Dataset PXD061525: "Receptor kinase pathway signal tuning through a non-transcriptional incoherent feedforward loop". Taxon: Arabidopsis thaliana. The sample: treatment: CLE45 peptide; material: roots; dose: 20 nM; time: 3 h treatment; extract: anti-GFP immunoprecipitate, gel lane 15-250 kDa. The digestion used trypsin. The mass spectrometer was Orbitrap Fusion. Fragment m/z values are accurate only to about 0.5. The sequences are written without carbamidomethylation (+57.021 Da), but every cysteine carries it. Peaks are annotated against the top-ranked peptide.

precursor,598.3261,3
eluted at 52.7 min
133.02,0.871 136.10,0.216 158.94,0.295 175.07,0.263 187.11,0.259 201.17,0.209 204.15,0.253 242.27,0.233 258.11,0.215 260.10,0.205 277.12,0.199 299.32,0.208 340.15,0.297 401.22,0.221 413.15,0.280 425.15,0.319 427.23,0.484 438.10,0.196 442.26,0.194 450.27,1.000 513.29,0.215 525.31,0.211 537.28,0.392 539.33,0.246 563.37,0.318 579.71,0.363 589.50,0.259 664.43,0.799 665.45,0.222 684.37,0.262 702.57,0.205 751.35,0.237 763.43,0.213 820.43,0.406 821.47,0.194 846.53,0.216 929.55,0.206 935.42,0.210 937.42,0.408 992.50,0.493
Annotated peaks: y1 = 175.07, y4 = 450.27, y5 = 563.37, y6 = 664.43, y7 = 763.43, y8 = 820.43, y9 = 935.42, y10 = 992.50, b8^2 = 401.22, y11-18^2 = 537.28, b7-18 = 684.37, a3 = 260.10, y6 iso1 = 665.45, y8 iso1 = 821.47
Proposed peptide: MGVTSILVGDGVTLGAFR (confident, 99%)
Precursor mass error: +0.6 ppm
Explained intensity: 42%
Bond coverage: 8 of 17
Observed mass: 1791.956 Da
Residues the ladder does not order: M1-V8, G15-F17